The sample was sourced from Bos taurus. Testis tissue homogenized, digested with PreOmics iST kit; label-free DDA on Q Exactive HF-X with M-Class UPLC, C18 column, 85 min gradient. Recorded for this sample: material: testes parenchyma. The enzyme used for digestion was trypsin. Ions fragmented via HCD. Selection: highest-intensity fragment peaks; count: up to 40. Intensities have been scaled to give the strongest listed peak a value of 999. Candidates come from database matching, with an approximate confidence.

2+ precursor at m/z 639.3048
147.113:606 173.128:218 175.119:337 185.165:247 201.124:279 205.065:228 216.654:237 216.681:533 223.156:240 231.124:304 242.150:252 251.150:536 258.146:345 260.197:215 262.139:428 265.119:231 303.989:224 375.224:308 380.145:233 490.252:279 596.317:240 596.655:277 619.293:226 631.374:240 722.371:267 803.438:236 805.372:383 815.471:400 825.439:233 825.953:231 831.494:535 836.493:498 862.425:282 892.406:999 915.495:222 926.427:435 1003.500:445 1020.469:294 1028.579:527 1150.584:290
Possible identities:
1) SGLQSWEDIDK, probability 99%
Precursor mass error: +1.2 ppm | Precursor neutral mass: 1276.595 Da | Order not shown by the fragments: S1-L3
Identified fragments: y(1) at 147.11; b(3) at 258.15; y(2) at 262.14; y(3) at 375.22; y(4) at 490.25; y(5) at 619.29; y(6) at 805.37; y(7) at 892.41; y(8) at 1020.47